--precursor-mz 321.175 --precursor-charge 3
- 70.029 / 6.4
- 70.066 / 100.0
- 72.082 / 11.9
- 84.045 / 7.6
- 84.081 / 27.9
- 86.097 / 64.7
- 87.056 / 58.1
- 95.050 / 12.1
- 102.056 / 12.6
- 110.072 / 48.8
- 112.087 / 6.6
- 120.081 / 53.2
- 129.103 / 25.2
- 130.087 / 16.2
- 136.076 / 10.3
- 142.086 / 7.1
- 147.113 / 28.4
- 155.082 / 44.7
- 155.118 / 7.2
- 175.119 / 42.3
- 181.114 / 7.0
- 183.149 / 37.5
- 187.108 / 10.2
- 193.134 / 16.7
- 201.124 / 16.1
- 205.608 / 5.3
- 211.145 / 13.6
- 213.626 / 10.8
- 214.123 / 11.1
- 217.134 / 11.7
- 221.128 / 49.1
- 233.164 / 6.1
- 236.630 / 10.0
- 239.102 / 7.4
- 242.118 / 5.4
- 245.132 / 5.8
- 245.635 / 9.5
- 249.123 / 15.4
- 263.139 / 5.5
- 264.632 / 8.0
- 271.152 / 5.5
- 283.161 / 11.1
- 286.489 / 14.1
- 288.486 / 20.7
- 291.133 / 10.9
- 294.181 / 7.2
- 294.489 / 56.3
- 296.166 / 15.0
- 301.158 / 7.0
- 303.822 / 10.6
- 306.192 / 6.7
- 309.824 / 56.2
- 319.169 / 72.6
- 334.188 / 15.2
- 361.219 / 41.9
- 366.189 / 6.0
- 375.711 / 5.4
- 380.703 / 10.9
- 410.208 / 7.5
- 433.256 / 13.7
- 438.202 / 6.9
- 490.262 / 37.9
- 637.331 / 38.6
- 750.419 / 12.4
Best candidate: NPLFEK[Carboxymethyl]R
Probability: 0.75
Competing matches: nothing close
Neutral mass: 960.503 Da
Assigned peaks:
imm. P	70.066
imm. E-H2O	84.045
imm. L/I	86.097
a1	87.056
imm. E	102.056
imm. R-NH3	112.087
imm. F	120.081
y1	175.119
y2++	181.114
PL-CO internal	183.149
PL internal	211.145
y3-H2O++	236.630
y3++	245.635
y6+++	283.161
y4++	319.169
y2	361.219
y5++	375.711
y3	490.262
y4	637.331
y5	750.419

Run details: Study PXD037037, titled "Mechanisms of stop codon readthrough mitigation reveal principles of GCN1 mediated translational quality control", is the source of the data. Organisms in this study: Caenorhabditis elegans and Homo sapiens. Peptides were produced with trypsin as the protease. MS instrument: Q Exactive HF | fragmentation: HCD.